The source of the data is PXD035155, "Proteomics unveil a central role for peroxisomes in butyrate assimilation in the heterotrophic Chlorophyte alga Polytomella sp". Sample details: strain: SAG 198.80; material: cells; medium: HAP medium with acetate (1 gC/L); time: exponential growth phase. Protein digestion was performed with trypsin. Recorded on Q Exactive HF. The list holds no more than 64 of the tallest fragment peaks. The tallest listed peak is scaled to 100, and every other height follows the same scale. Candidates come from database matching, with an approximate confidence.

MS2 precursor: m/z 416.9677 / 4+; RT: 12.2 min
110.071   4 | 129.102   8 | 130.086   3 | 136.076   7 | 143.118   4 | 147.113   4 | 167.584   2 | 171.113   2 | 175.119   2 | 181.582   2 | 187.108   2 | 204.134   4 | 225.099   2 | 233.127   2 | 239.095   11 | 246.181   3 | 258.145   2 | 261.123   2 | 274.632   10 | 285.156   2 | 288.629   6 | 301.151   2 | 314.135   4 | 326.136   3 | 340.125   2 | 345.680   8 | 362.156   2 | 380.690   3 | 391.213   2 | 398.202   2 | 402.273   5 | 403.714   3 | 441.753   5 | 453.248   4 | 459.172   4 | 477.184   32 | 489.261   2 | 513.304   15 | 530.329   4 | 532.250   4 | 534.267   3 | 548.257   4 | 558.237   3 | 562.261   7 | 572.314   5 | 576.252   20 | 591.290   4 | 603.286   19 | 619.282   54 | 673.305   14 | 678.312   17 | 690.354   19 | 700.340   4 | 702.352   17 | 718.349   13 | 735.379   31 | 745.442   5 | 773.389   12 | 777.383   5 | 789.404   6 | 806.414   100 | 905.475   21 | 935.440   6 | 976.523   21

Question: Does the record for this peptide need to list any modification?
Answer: Nope.

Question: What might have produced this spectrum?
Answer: HSHDVLAVAYRPDGK
Chance of being right: 0.99

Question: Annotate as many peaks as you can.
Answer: y1 147.113, y2 204.134, y5 572.314, y6 735.379, y7 806.414, y7++ 403.714, y8 905.475, y8++ 453.248, y9 976.523, b2 225.099, b3 362.156, b3++ 181.582, b4 477.184, b4++ 239.095, b5 576.252, b5++ 288.629, b7++ 380.690, y1-H2O 129.102, y1-NH3 130.086, y2-NH3 187.108, y3-H2O 301.151, y4-H2O 398.202, y6-NH3 718.349, b4-H2O 459.172, b5-H2O 558.237, a5 548.257, int. AV-CO 143.118, int. AV 171.113, int. SHD 340.125, int. YRPD 532.250, immonium H 110.071, immonium Y 136.076
Further peaks fit a co-eluting peptide: FREEGVQGVVK, charge 3, m/z 416.56; its peaks: y2 246.181, y4 402.273, y5 530.329, b4 562.261, b5 619.282